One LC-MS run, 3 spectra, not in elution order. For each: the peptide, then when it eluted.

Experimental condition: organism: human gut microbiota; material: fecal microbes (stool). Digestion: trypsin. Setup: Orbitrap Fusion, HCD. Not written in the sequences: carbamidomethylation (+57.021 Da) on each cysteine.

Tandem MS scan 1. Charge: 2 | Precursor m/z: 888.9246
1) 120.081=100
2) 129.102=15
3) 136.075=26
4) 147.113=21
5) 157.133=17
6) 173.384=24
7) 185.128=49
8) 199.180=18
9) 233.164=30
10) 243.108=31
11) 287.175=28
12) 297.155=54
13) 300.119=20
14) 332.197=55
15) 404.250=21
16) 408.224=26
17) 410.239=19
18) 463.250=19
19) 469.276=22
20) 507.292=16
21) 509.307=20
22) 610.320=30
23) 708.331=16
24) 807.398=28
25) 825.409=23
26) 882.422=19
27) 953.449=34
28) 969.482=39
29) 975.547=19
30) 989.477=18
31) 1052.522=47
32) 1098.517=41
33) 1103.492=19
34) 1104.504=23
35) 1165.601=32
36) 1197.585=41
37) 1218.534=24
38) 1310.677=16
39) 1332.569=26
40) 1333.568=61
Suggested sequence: LAFLNN(+0.98)DYSQFGTGTK
How sure: 95%
Fragment matches: 120.081 is immonium F; 332.197 is b3; 185.128 is b2; 610.320 is y6; 807.398 is y8-H2O; 287.175 is y3-H2O; 1332.569 is y12; 136.075 is immonium Y; 1218.534 is y11; 1104.504 is y10 M+1; 825.409 is y8; 147.113 is y1; 1103.492 is y10; 463.250 is y5; 157.133 is a2; 129.102 is y1-H2O
Elution time: 146.8 minutes

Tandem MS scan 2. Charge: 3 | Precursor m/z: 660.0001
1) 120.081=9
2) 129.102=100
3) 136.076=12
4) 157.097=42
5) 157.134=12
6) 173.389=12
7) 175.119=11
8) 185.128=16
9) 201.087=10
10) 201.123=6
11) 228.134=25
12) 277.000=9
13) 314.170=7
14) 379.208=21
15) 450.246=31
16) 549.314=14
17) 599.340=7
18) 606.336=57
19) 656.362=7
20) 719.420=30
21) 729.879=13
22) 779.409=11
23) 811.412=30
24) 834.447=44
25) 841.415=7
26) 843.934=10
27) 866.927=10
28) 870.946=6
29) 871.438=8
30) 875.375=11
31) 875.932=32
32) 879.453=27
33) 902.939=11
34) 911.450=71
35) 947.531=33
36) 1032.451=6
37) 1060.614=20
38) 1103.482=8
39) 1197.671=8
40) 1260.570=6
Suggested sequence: (+43.01)-IAEYM(+15.99)NHLIDIGVAGFR
How sure: 85%
Fragment matches: 129.102 is a1; 911.450 is y16++; 606.336 is y6; 834.447 is y8; 157.097 is b1; 947.531 is y9; 875.932 is y15++; 450.246 is y4; 719.420 is y7; 811.412 is y14++; 879.453 is y16-CH4SO++; 228.134 is b2; 379.208 is y3; 1060.614 is y10; 549.314 is y5; 729.879 is y13++; 136.076 is immonium Y; 779.409 is y14-CH4SO++; 902.939 is y16-NH3++; 175.119 is y1; 843.934 is y15-CH4SO++; 866.927 is y15-H2O++; 201.087 is int AE; 120.081 is immonium F; 1197.671 is y11; 599.340 is y11++; 656.362 is y12++
Elution time: 193.0 minutes

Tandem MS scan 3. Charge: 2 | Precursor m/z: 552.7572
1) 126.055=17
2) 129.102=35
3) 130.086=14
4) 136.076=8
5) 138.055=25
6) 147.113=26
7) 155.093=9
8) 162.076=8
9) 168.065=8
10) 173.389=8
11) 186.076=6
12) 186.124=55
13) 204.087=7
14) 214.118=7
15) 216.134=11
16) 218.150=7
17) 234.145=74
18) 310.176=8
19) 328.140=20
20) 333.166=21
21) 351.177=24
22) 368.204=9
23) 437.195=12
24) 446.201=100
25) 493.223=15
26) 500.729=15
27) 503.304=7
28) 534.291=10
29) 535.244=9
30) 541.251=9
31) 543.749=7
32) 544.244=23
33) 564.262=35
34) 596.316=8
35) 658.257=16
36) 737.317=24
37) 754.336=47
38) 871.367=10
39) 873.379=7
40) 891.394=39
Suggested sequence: NVHW(+3.99)AGSDSK
How sure: 90%
Fragment matches: 446.201 is y8++; 234.145 is y2; 186.124 is a2; 754.336 is y7; 891.394 is y8; 564.262 is y6; 129.102 is y1-H2O; 147.113 is y1; 351.177 is b3; 544.244 is parent-NH3++; 333.166 is b3-H2O; 328.140 is int HW(+3.99); 493.223 is y5; 130.086 is y1-NH3; 437.195 is y8-H2O++; 216.134 is y2-H2O; 871.367 is b8; 541.251 is b4; 214.118 is b2; 873.379 is y8-H2O; 543.749 is parent-H2O++
Elution time: 5.1 minutes